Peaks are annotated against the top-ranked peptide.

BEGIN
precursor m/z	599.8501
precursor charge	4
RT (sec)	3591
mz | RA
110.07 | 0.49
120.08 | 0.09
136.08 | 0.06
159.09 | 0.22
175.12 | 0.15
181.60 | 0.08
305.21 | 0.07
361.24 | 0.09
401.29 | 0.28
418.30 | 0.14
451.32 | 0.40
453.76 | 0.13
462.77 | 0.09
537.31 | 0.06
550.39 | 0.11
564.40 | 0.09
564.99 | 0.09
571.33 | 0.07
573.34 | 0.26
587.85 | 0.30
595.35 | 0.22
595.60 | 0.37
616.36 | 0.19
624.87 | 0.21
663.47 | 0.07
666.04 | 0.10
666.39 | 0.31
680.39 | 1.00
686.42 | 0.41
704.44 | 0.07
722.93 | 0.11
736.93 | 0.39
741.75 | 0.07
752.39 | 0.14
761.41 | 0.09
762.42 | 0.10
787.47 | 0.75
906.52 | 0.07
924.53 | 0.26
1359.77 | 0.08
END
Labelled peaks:
mz,ion
110.07,immonium H
120.08,immonium F
175.12,y1
305.21,whole tag
361.24,b3 2+
401.29,y3
418.30,b1
453.76,y8-H2O 2+
462.77,y8 2+
537.31,b12 3+
573.34,y5
587.85,b8 2+
595.35,prec-H2O 4+
595.60,prec-NH3 4+
616.36,b9 2+
666.04,b16 3+
680.39,b10 2+
686.42,y6
704.44,b3-NH3
736.93,b11 2+
787.47,y7
906.52,y8-H2O
924.53,y8
1359.77,b10
Candidate: (tmtpro)-LFRPVAADGQLHTLGDLLR (confidence 99%)
Elemental formula: C102[13C]7H179N29[15N]2O29
Monoisotopic mass: 2395.3661 Da
Mass error: +2.2 ppm
Explained intensity: 73%
Bond coverage: 11 of 18
Protein match: Autophagy protein 5 (Atg5, Q99J83)
Protein positions: 202-220
Protein's organism: Mus musculus
Precursor neutral mass: 2395.371 Da

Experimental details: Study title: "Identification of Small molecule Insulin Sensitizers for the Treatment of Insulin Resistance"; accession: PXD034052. Taxonomy: Mus musculus. Proteolysis: trypsin. How were the spectra acquired? On Orbitrap Eclipse, using HCD.